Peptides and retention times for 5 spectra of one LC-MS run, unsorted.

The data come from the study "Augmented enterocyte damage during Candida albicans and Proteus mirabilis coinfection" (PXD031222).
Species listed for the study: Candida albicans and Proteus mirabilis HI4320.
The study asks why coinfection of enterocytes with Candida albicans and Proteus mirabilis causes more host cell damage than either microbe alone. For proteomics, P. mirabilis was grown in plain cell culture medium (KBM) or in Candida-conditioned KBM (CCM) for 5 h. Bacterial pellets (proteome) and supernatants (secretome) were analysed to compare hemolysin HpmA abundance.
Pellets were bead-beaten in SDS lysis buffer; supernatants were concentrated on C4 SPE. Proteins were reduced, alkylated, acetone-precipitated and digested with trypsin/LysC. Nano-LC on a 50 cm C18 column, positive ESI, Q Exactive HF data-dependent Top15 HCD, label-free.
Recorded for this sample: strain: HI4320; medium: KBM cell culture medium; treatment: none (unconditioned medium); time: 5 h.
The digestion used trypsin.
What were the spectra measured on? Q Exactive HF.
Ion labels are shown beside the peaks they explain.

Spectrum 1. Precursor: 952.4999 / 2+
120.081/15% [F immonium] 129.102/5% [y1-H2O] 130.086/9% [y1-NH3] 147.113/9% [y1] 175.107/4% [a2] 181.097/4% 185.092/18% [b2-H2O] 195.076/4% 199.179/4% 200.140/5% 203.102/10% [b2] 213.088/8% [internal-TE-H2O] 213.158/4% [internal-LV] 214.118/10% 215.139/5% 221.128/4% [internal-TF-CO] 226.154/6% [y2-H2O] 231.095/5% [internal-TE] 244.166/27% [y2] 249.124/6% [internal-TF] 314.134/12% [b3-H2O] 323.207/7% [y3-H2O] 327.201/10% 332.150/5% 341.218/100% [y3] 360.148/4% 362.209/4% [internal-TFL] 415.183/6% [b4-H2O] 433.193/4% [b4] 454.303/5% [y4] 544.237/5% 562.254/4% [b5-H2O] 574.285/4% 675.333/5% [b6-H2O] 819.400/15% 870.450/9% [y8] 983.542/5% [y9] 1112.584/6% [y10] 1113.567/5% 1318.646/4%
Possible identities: {"TTETFLVEIGTEELPPK": "99%"}
Eluted at 145.8 min

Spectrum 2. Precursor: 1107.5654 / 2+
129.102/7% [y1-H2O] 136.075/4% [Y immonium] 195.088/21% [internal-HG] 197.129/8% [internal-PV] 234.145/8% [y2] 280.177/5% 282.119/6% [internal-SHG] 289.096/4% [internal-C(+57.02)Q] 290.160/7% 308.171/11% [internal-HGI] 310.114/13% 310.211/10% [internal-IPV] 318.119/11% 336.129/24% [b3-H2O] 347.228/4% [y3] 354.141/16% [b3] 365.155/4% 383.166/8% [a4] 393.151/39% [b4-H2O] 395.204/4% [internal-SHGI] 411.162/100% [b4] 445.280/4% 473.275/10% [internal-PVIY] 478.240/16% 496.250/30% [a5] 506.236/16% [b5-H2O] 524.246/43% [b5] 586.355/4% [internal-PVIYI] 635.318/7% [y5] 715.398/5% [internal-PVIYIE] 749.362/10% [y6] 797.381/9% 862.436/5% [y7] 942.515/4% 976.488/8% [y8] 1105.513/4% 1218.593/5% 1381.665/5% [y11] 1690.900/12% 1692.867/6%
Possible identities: {"ESHGIPVIYIENLNC(+57.02)QLSK": "99%"}
Eluted at 138.4 min

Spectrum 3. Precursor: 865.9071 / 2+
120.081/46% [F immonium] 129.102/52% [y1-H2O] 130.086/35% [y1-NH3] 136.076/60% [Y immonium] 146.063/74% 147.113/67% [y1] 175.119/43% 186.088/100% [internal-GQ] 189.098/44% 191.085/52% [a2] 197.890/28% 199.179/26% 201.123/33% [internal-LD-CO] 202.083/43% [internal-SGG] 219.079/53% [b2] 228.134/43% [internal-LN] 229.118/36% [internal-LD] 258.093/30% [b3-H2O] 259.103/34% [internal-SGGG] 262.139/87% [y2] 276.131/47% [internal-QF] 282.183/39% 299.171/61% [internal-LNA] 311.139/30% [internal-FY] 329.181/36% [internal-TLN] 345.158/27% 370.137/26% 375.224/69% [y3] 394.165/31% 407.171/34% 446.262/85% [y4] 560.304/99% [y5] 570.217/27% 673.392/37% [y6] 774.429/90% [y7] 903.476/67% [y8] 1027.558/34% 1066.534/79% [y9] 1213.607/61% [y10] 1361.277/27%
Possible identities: {"MSGGGQFYETLNALDK": "99%"}
Eluted at 117.0 min

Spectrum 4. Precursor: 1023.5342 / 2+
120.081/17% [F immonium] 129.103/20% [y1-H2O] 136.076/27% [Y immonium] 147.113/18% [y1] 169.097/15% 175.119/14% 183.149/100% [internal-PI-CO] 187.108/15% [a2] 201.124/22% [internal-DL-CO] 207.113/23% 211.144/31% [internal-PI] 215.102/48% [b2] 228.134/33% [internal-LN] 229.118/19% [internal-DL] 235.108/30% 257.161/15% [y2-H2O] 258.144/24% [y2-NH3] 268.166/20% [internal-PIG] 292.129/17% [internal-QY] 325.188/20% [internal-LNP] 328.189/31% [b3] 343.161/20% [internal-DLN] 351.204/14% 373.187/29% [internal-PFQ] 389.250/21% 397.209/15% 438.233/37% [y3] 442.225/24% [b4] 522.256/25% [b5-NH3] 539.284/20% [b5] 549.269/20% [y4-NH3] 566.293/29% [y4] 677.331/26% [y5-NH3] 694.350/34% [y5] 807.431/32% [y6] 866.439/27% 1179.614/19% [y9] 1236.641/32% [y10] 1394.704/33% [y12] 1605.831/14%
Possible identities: {"VDLNPIGTGPFQLQQYQK": "99%"}
Eluted at 142.4 min

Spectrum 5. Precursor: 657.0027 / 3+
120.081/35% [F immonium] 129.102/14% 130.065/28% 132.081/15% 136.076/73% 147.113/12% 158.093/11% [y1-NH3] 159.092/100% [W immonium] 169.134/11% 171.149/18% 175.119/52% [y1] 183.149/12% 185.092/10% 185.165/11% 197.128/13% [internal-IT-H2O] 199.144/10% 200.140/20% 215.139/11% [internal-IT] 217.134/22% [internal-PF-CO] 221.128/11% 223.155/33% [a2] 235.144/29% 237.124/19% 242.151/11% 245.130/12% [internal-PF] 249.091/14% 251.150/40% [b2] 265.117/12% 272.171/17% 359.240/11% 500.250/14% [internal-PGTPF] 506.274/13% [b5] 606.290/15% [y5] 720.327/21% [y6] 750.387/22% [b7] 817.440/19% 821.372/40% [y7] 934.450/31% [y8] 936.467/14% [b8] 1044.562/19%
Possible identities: {"HIPGTPFWVITNSNTER": "99%"}
Eluted at 113.2 min